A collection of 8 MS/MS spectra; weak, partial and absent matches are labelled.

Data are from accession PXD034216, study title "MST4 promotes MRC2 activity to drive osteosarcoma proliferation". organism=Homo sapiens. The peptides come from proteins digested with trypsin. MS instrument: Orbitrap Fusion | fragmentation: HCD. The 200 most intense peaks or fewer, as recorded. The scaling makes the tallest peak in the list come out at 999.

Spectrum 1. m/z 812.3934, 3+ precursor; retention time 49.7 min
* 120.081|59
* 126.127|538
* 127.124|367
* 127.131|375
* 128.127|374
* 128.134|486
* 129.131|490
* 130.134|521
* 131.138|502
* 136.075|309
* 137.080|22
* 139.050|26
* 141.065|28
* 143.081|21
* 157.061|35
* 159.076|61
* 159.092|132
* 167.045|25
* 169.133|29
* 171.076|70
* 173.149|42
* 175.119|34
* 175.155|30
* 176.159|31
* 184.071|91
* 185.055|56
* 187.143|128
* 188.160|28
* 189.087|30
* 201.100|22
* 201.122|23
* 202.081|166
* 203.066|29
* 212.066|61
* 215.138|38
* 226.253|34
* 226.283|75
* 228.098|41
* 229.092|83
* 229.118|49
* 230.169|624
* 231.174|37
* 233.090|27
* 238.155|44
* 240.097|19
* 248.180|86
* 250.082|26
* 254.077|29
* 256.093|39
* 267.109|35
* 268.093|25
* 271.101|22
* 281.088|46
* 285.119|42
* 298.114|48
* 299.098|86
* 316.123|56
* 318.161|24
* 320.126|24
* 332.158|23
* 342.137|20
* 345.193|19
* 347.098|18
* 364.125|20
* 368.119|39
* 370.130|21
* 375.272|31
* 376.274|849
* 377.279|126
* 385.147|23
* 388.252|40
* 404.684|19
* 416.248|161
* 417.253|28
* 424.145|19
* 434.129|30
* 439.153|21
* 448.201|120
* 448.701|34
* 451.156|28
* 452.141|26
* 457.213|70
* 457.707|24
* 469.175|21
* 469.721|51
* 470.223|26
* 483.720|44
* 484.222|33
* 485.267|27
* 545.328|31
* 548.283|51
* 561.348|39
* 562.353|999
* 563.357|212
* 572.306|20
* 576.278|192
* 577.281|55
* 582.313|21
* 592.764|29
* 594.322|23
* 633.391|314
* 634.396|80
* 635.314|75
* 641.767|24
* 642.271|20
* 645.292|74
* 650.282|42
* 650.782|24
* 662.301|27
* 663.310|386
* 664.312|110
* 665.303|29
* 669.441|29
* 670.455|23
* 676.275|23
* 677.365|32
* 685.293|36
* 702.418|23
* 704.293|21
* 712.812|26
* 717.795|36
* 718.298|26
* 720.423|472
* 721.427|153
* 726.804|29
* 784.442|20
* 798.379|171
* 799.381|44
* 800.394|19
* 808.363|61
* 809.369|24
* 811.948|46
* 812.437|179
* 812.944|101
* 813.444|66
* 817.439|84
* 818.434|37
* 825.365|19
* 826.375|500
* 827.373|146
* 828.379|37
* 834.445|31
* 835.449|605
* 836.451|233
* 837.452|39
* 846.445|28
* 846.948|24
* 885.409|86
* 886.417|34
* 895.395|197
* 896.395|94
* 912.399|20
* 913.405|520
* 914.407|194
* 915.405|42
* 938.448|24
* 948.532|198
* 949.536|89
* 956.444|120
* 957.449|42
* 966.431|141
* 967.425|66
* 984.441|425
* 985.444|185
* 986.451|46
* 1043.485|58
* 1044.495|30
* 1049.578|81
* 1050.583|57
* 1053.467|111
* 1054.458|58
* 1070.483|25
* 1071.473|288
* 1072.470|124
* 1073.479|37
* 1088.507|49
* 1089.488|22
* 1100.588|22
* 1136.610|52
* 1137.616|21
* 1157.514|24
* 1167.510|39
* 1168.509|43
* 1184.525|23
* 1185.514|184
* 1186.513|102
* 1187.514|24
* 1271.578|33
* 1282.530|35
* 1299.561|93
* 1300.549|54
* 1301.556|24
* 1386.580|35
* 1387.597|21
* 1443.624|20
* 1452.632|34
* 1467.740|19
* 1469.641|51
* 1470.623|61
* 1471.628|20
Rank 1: (tmt)-WC(cam)SYSASNNSTIDSAWK(tmt)
ID confidence: 99%
Formula: C101[13C]8H161N25[15N]2O34S | Cleavages seen: 16 of 16
Matched peaks: y1 376.274, y2 562.353, y3 633.391, y4 720.423, y5 835.449, y6 948.532, y7 1049.578, y8 1136.610, b1 416.248, b2 576.278, b3 663.310, b4 826.375, b5 913.405, b6 984.441, b7 1071.473, b8 1185.514, b9 1299.561, b10 1386.580, y2-NH3 545.328, y4-H2O 702.418, y5-H2O 817.439, b4-H2O 808.363, b5-H2O 895.395, b6-H2O 966.431, b7-H2O 1053.467, b8-H2O 1167.510, b9-NH3 1282.530, b11-NH3 1470.623, a1 388.252, a2 548.283, a3 635.314, a4 798.379, a5 885.409, a6 956.444, a8 1157.514, int SA-H2O 141.065, int SA 159.076, int ST-H2O 171.076, int SN-H2O 184.071, int DS-H2O 185.055, int TI-CO 187.143, int ST 189.087, int ID-CO 201.122, int SN 202.081, int DS 203.066, int TI 215.138, int NN 229.092, int ID 229.118, int SNN-H2O 298.114, int SNN 316.123, imm Y 136.075, imm W 159.092, cleaved tag 230.169, reporter 126.127, reporter 127.124, reporter 127.131, reporter 128.127, reporter 128.134, reporter 129.131, reporter 130.134, reporter 131.138, imm Y 13C 137.080, cleaved tag 13C 231.174, y1 13C 377.279, b1 13C 417.253, y2 13C 563.357, b2 13C 577.281, y3 13C 634.396, b3 13C 664.312, y4 13C 721.427, a4 13C 799.381, b4-H2O 13C 809.369, b4 13C 827.373, b4 13C2 828.379, y5 13C 836.451, y5 13C2 837.452, a5 13C 886.417, b5-H2O 13C 896.395, b5 13C 914.407, b5 13C2 915.405, y6 13C 949.536, a6 13C 957.449, b6 13C 985.444, b6 13C2 986.451, y7 13C 1050.583, b7 13C 1072.470, b7 13C2 1073.479, y8 13C 1137.616, b8-H2O 13C 1168.509, b8 13C 1186.513, b8 13C2 1187.514, b11-NH3 13C 1471.628

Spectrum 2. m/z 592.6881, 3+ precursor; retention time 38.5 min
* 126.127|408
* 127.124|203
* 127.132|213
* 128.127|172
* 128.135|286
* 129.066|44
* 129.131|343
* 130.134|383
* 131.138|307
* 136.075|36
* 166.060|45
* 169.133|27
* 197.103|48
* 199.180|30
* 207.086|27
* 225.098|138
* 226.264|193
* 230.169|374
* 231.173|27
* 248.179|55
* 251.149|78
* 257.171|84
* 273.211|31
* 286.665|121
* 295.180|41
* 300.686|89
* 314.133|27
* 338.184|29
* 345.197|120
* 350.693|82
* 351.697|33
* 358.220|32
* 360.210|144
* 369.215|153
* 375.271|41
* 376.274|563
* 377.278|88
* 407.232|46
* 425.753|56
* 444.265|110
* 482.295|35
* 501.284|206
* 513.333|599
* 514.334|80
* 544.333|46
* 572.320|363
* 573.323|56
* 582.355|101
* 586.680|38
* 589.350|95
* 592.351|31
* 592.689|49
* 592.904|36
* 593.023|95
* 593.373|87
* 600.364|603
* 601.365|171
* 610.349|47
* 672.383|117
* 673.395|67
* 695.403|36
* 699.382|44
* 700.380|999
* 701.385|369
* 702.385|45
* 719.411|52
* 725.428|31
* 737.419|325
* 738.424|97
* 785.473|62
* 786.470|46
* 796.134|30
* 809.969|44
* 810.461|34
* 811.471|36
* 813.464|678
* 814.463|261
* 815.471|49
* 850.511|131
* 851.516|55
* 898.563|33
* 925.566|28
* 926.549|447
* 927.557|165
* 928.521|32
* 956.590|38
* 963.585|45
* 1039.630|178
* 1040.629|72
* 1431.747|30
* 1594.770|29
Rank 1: (tmt)-DVGAQILLHSHK(tmt)
ID confidence: 99%
Formula: C74[13C]8H136N20[15N]2O21 | Cleavages seen: 11 of 11
Matched peaks: y1 376.274, y2 513.333, y2 2+ 257.171, y3 600.364, y3 2+ 300.686, y4 737.419, y4 2+ 369.215, y5 850.511, y5 2+ 425.753, y6 963.585, y6 2+ 482.295, b1 345.197, b2 444.265, b3 501.284, b4 572.320, b5 700.380, b6 813.464, b7 926.549, b8 1039.630, y3-H2O 582.355, y4-H2O 719.411, y4-H2O 2+ 360.210, a5 672.383, a6 785.473, precursor-H2O 3+ 586.680, precursor 3+ 592.689, int GA 129.066, int HS-CO 197.103, int HS-H2O 207.086, int HS 225.098, int LH 251.149, int LHS 338.184, cleaved tag 230.169, reporter 126.127, reporter 127.124, reporter 127.132, reporter 128.127, reporter 128.135, reporter 129.131, reporter 130.134, reporter 131.138, cleaved tag 13C 231.173, y1 13C 377.278, y2 13C 514.334, b4 13C 573.323, precursor 3+ 13C 593.023, y3 13C 601.365, b5 13C 701.385, b5 13C2 702.385, y4 13C 738.424, a6 13C 786.470, b6 13C 814.463, b6 13C2 815.471, y5 13C 851.516, b7 13C 927.557, b8 13C 1040.629

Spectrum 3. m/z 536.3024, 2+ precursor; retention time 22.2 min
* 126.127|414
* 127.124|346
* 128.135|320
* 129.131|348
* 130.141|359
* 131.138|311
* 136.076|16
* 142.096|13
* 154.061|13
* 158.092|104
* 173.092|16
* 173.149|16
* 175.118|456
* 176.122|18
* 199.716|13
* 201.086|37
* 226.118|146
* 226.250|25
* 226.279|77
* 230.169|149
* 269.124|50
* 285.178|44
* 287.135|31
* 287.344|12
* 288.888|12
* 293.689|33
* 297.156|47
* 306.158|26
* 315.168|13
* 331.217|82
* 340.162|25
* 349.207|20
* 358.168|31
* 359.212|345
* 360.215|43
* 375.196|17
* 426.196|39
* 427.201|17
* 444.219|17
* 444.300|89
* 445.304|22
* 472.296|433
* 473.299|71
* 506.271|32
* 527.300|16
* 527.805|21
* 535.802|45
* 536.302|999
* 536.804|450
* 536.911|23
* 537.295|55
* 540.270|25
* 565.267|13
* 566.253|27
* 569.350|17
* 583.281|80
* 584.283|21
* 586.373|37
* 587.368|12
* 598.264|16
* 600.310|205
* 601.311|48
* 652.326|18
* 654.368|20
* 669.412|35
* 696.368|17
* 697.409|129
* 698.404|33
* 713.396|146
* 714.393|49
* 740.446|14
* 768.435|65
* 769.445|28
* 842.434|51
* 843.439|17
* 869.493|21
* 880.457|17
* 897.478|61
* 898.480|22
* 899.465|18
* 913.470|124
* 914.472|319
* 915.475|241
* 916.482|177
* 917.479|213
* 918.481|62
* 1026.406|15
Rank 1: (tmt)-EIPQAER
ID confidence: 99%
Formula: C43[13C]4H79N12[15N]O15 | Cleavages seen: 6 of 6
Matched peaks: y1 175.118, y3 375.196, y5 600.310, y6 713.396, b1 359.212, b2 472.296, b3 569.350, b4 697.409, b5 768.435, b6 897.478, y1-NH3 158.092, y2-NH3 287.135, y3-NH3 358.168, y5-NH3 583.281, y6-NH3 696.368, b6-NH3 880.457, a1 331.217, a2 444.300, a4 669.412, a5 740.446, a6 869.493, precursor-H2O 2+ 527.300, precursor 2+ 536.302, int AE-CO 173.092, int AE 201.086, int PQ 226.118, int PQA 297.156, int PQAE 426.196, cleaved tag 230.169, reporter 126.127, reporter 127.124, reporter 128.135, reporter 129.131, reporter 130.141, reporter 131.138, y1 13C 176.122, b1 13C 360.215, int PQAE 13C 427.201, a2 13C 445.304, b2 13C 473.299, precursor-H2O 2+ 13C 527.805, precursor 2+ 13C 536.804, y5-NH3 13C 584.283, y5 13C 601.311, y6 13C 714.393, b5 13C 769.445, b6 13C 898.480

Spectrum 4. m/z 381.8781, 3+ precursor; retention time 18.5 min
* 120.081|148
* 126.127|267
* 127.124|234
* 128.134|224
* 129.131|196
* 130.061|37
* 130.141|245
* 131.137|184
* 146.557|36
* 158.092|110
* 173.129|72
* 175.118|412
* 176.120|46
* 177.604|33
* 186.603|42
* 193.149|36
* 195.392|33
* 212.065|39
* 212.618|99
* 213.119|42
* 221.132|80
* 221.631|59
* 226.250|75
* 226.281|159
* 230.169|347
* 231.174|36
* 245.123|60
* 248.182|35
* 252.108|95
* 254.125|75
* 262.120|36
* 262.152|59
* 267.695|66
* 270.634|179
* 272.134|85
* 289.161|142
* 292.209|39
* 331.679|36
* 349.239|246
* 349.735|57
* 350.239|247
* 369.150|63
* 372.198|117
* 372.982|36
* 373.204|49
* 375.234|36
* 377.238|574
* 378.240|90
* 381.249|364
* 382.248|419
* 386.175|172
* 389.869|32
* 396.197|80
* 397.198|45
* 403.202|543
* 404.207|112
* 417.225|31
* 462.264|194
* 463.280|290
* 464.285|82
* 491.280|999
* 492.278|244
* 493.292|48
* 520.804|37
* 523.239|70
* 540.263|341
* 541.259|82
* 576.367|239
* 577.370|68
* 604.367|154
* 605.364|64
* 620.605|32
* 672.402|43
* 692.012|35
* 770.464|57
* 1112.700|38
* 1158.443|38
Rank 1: (tmt)-FNIHNNR
ID confidence: 99%
Formula: C47[13C]4H79N16[15N]O13 | Cleavages seen: 6 of 6
Matched peaks: y1 175.118, y2 289.161, y3 403.202, y4 540.263, y4 2+ 270.634, b1 377.238, b2 491.280, b3 604.367, y1-NH3 158.092, y2-NH3 272.134, y3-NH3 386.175, y4-NH3 523.239, y4-NH3 2+ 262.120, a1 349.239, a3 576.367, int HN 252.108, imm F 120.081, cleaved tag 230.169, reporter 126.127, reporter 127.124, reporter 128.134, reporter 129.131, reporter 130.141, reporter 131.137, y1 13C 176.120, cleaved tag 13C 231.174, b1 13C 378.240, y3 13C 404.207, b2 13C 492.278, a3 13C 577.370

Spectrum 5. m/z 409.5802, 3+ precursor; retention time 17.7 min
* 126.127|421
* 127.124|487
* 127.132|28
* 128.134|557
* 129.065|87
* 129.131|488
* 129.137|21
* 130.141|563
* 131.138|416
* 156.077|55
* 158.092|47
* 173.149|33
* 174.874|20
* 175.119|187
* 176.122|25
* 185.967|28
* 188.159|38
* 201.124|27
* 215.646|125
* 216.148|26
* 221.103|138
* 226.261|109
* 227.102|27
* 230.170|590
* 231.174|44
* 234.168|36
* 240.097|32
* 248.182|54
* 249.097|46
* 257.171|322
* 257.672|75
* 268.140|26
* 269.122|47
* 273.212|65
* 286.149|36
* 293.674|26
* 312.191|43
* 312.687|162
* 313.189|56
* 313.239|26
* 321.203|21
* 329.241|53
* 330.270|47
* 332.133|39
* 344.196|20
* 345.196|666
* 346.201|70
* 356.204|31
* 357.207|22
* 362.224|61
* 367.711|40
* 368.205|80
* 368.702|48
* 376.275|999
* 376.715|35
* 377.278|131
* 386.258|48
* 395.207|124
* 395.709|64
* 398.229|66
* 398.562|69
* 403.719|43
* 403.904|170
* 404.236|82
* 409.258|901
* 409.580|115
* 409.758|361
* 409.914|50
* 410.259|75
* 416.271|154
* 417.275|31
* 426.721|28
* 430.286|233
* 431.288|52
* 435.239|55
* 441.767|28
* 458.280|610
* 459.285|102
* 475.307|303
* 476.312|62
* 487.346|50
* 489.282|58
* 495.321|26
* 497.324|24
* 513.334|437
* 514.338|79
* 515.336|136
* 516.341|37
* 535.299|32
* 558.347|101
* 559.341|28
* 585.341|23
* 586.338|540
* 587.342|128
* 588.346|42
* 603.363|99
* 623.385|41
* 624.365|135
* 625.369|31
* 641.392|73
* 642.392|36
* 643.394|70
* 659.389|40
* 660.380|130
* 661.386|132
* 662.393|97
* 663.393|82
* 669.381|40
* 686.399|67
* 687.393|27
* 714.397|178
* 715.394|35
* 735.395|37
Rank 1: (tmt)-VAEGQHK(tmt)
ID confidence: 80%
Matched peaks: y1 376.275, y2 513.334, y2 2+ 257.171, y3 641.392, y3 2+ 321.203, b1 329.241, b4 586.338, b5 714.397, y2-H2O 495.321, y3-H2O 623.385, y3-NH3 624.365, y3-NH3 2+ 312.687, a4 558.347, a5 686.399, precursor-NH3 3+ 403.904, precursor 3+ 409.580, cleaved tag 230.170, reporter 126.127, reporter 127.124, reporter 127.132, reporter 128.134, reporter 129.131, reporter 129.137, reporter 130.141, reporter 131.138, cleaved tag 13C 231.174, y2 2+ 13C 257.672, y3-NH3 2+ 13C 313.189, y1 13C 377.278, precursor-NH3 3+ 13C 404.236, precursor 3+ 13C 409.914, y2 13C 514.338, b4 13C 587.342, b4 13C2 588.346, y3-NH3 13C 625.369, y3 13C 642.392, b5 13C 715.394

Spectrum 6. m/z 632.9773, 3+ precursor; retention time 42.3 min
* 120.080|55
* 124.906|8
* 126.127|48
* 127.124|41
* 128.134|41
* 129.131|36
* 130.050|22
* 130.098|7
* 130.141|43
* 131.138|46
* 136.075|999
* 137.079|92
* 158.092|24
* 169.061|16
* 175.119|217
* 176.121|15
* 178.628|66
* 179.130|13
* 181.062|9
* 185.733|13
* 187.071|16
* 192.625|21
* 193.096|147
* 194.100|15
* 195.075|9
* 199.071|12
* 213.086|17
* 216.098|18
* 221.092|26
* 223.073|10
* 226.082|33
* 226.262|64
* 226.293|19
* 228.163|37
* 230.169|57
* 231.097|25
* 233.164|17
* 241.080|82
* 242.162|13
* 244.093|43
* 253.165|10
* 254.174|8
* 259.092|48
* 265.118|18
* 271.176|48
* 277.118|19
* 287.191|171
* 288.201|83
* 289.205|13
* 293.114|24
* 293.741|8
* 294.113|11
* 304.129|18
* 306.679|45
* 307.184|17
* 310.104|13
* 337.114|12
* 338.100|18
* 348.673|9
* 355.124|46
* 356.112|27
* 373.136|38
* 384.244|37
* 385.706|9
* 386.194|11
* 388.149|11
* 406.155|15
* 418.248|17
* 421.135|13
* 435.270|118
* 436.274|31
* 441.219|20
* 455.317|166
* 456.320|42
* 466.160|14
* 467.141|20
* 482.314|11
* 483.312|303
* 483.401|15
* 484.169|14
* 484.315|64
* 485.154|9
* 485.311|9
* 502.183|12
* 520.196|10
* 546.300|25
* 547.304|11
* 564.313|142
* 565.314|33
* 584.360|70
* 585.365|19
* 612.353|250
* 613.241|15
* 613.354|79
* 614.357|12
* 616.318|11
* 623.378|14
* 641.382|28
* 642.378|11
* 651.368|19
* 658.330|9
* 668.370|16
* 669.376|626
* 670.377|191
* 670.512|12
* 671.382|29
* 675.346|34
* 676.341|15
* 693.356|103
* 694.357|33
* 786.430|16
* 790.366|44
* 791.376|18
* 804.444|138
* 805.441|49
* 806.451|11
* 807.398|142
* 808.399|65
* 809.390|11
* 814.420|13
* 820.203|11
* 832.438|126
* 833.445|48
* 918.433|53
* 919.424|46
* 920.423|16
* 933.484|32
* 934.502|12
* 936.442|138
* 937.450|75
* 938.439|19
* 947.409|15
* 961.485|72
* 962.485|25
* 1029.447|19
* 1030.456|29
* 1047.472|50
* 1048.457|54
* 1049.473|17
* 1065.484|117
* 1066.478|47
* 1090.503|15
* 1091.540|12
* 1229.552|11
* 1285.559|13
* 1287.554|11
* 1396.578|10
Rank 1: (tmt)-GPVEGYEENEEFLR
ID confidence: 99%
Formula: C81[13C]4H126N19[15N]O29 | Cleavages seen: 13 of 13
Matched peaks: y1 175.119, y2 288.201, y3 435.270, y4 564.313, y5 693.356, y6 807.398, y7 936.442, y8 1065.484, y10 1285.559, b1 287.191, b2 384.244, b3 483.312, b4 612.353, b5 669.376, b6 832.438, b7 961.485, y1-NH3 158.092, y2-NH3 271.176, y3-NH3 418.248, y4-H2O 546.300, y5-H2O 675.346, y6-NH3 790.366, y7-H2O 918.433, y8-H2O 1047.472, y8-NH3 1048.457, b5-H2O 651.368, b6-H2O 814.420, a3 455.317, a4 584.360, a5 641.382, a6 804.444, a7 933.484, int EG-H2O 169.061, int EG 187.071, int GY-CO 193.096, int EN-CO 216.098, int GY 221.092, int EN-H2O 226.082, int EE-CO 231.097, int EE-H2O 241.080, int EN 244.093, int EE 259.092, int YE-CO 265.118, int EF 277.118, int YE 293.114, int EEN-H2O 355.124, int EEN 373.136, imm F 120.080, imm Y 136.075, cleaved tag 230.169, reporter 126.127, reporter 127.124, reporter 128.134, reporter 129.131, reporter 130.141, reporter 131.138, imm Y 13C 137.079, y1 13C 176.121, int GY-CO 13C 194.100, y2 13C 289.205, y3 13C 436.274, a3 13C 456.320, b3 13C 484.315, y4-H2O 13C 547.304, y4 13C 565.314, a4 13C 585.365, b4 13C 613.354, b4 13C2 614.357, b5 13C 670.377, b5 13C2 671.382, y5 13C 694.357, y6-NH3 13C 791.376, a6 13C 805.441, a6 13C2 806.451, y6 13C 808.399, b6 13C 833.445, y7 13C 937.450, b7 13C 962.485, y8 13C 1066.478

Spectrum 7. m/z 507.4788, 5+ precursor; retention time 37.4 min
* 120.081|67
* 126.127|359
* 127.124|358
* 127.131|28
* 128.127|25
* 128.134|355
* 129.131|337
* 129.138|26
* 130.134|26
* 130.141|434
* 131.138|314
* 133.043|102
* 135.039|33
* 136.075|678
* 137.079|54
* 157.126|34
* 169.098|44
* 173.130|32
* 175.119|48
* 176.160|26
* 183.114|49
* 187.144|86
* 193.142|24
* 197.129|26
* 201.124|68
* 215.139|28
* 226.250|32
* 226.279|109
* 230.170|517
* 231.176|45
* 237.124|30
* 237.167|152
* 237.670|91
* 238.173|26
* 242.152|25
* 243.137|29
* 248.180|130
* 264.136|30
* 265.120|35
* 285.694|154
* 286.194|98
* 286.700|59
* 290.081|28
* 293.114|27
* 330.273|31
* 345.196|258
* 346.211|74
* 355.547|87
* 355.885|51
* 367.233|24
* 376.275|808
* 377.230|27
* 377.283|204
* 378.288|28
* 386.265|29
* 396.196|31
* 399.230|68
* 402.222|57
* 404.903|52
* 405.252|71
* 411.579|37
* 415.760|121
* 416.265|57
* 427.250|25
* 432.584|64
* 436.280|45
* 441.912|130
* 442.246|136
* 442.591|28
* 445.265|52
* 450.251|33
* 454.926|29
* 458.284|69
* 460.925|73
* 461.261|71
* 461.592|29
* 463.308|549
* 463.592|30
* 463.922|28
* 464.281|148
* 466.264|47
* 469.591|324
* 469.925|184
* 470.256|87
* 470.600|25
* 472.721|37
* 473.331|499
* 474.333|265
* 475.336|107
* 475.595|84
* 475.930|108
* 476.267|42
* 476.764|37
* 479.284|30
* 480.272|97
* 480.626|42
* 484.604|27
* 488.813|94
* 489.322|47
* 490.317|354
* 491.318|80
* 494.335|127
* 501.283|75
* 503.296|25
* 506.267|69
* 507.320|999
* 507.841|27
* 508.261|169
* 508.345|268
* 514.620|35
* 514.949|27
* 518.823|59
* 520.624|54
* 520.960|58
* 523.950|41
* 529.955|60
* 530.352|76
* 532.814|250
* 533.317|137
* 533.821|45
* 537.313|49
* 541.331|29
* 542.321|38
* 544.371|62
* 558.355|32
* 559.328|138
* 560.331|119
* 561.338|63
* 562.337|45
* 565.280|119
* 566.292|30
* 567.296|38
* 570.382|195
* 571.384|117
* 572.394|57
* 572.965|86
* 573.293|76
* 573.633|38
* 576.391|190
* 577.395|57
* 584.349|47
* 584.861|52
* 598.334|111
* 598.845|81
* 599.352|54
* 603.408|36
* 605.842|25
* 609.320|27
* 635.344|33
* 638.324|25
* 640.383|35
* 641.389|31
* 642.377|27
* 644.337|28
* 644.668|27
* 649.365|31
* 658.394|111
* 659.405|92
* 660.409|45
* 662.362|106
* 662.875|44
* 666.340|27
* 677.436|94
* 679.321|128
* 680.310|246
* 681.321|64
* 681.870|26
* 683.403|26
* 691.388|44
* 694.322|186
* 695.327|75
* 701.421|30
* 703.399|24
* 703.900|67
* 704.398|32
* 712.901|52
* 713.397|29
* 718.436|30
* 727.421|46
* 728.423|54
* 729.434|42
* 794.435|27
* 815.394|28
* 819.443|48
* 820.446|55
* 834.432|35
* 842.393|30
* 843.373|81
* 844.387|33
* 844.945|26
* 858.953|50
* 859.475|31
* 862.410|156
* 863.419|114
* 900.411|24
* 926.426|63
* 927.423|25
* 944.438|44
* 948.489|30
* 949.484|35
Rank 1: (tmt)-AGDK(tmt)PHMQTYEVDLNK(tmt)
ID confidence: 99%
Formula: C103[13C]12H184N25[15N]3O33S | Cleavages seen: 12 of 15
Matched peaks: y1 376.275, y2 490.317, y3 603.408, y4 718.436, b4 2+ 415.760, b5 2+ 464.281, b6 2+ 532.814, b6 3+ 355.547, b7 2+ 598.334, b7 3+ 399.230, b8 2+ 662.362, b8 3+ 441.912, b9 2+ 712.901, b9 3+ 475.595, b10 2+ 794.435, b10 3+ 529.955, b11 2+ 858.953, b11 3+ 572.965, b13 3+ 644.337, a3 445.265, imm Y 136.075, cleaved tag 230.170, reporter 126.127, reporter 127.124, reporter 127.131, reporter 128.127, reporter 128.134, reporter 129.131, reporter 129.138, reporter 130.134, reporter 130.141, reporter 131.138, imm Y 13C 137.079, cleaved tag 13C 231.176, b6 3+ 13C 355.885, b4 2+ 13C 416.265, b8 3+ 13C 442.246, b9 3+ 13C 475.930, b9 3+ 13C2 476.267, y2 13C 491.318, b6 2+ 13C 533.317, b6 2+ 13C2 533.821, b13 3+ 13C 644.668, b9 2+ 13C 713.397

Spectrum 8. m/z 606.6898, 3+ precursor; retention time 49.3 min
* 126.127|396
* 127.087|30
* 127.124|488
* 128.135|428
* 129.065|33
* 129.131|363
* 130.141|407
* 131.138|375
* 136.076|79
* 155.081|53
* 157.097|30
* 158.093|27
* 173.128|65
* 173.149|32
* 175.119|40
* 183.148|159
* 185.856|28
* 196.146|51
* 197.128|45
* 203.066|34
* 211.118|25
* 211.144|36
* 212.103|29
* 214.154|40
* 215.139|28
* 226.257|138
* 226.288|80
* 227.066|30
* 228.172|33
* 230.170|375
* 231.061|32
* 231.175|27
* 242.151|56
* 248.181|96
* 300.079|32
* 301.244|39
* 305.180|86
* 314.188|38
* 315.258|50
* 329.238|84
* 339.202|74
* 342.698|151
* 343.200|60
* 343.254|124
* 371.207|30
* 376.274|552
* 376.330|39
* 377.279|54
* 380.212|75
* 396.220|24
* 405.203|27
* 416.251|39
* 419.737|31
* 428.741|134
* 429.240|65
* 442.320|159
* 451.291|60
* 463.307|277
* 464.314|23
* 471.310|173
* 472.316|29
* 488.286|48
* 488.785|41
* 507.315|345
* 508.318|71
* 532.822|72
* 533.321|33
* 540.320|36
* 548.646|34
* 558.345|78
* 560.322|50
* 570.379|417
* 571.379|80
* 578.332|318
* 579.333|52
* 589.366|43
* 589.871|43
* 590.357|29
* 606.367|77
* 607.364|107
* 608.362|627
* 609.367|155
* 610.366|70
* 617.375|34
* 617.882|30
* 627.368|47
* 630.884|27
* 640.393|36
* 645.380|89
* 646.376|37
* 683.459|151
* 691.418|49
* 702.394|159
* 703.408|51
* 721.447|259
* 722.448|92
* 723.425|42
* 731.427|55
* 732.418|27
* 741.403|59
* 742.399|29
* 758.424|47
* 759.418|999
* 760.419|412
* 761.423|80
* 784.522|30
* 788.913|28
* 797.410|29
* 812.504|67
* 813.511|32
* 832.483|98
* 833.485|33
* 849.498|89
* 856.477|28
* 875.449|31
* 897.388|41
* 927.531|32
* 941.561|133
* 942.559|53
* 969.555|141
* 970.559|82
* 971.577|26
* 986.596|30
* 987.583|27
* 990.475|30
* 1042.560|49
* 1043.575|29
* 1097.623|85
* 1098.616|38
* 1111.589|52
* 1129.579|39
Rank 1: (tmt)-IQSSGGPLQITMK(tmt)
ID confidence: 99%
Formula: C74[13C]8H142N18[15N]2O23S | Cleavages seen: 12 of 12
Matched peaks: y1 376.274, y2 507.315, y3 608.362, y4 721.447, y5 849.498, b1 343.254, b2 471.310, b3 558.345, b4 645.380, b5 702.394, b6 759.418, b7 856.477, b8 969.555, b9 1097.623, y3-H2O 590.357, y5-NH3 832.483, y5-H2O 2+ 416.251, b4-H2O 627.368, b6-H2O 741.403, a1 315.258, a6 731.427, a8 941.561, int GP-CO 127.087, int GP 155.081, int PL-CO 183.148, int IT-H2O 197.128, int PL 211.144, int GGP 212.103, int LQ-CO 214.154, int IT 215.139, int LQ 242.151, int PLQ 339.202, cleaved tag 230.170, reporter 126.127, reporter 127.124, reporter 128.135, reporter 129.131, reporter 130.141, reporter 131.138, cleaved tag 13C 231.175, y1 13C 377.279, b2 13C 472.316, y2 13C 508.318, y3 13C 609.367, y3 13C2 610.366, y4 13C 722.448, b6 13C 760.419, b6 13C2 761.423, y5-NH3 13C 833.485, a8 13C 942.559, b8 13C 970.559